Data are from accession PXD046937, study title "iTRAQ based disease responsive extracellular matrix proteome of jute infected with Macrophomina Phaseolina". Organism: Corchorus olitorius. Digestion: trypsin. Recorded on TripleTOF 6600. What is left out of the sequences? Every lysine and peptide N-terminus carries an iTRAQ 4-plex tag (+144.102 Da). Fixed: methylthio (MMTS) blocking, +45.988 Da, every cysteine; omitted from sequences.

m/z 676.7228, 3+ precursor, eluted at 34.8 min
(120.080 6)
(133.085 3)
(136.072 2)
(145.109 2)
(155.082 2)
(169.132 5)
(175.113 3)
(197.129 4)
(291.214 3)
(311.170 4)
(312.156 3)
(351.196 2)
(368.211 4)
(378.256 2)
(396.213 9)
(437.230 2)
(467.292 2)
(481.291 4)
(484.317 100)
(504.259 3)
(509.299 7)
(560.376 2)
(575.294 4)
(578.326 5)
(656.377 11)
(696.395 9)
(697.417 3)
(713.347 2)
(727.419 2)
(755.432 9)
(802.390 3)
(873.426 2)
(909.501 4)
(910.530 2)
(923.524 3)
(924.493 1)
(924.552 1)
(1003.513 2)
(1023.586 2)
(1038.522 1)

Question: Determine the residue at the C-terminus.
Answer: Arginine, symbol R.

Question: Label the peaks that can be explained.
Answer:
175.113,y1 +R
484.317,y4 +PVI
696.395,y6 +PD
923.524,y8 +NI
396.213,b2 +NH
509.299,b3 +L
656.377,b4 +F
755.432,b5 +V
909.501,b7 +PG
467.292,y4-17
368.211,a2
481.291,a3
155.082,internal PG
169.132,internal VP-28
197.129,internal VP
311.170,internal PVN
312.156,internal DPV
351.196,internal VPGP
578.326,internal PGPVNI
120.080,imm. F
145.109,tag ion

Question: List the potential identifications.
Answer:
* NHLFVPGPVNIPDPVIR: confident, 99%

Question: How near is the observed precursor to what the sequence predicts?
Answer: The m/z should be 676.7219 in theory, so the error is +1.4 ppm.

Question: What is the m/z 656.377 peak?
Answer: You are looking at b4 at m/z 656.377, which corresponds to the first 4 residues (NHLF), charge 1+.

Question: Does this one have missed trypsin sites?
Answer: No missed sites.

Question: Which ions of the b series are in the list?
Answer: b2, b3, b4, b5 and b7.